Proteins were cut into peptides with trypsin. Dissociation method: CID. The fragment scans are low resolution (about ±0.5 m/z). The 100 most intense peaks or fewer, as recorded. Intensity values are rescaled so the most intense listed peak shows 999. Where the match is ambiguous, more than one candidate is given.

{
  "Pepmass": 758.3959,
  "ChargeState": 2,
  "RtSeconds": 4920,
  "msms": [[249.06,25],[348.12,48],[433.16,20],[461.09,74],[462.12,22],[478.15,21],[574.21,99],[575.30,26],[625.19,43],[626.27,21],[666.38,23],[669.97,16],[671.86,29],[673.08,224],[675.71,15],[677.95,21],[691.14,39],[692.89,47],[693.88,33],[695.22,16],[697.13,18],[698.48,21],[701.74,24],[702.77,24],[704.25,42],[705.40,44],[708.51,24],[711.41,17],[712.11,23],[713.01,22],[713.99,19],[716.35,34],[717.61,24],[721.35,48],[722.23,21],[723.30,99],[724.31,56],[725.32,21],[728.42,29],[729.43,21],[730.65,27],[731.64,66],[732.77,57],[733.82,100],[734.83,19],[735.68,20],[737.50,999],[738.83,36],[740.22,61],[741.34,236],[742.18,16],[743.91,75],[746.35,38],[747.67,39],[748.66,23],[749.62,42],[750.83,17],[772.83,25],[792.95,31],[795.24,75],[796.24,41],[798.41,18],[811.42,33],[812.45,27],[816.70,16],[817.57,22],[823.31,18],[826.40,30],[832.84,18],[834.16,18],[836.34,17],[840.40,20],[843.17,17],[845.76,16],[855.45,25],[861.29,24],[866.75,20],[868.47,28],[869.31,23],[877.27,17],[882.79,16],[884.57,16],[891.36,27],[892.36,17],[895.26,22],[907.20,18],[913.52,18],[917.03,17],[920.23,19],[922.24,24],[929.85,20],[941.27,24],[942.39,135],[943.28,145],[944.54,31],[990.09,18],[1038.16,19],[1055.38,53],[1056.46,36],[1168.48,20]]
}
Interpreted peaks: 478.15 y4 | 625.19 y5 | 795.24 y7 | 942.39 y8 | 1055.38 y9 | 1168.48 y10 | 249.06 b2 | 348.12 b3 | 574.21 b5 | 721.35 b6 | 891.36 b8 | 704.25 b6-NH3 | 575.30 b5 M+1 | 626.27 y5 M+1 | 722.23 b6 M+1 | 796.24 y7 M+1 | 892.36 b8 M+1 | 1056.46 y9 M+1
Call: (pyro)-QHVLLFAVFDESK (90%)
Theoretical neutral mass: 1514.7769 Da; Share of listed intensity explained: 17%; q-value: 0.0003; Precursor neutral mass: 1514.777 Da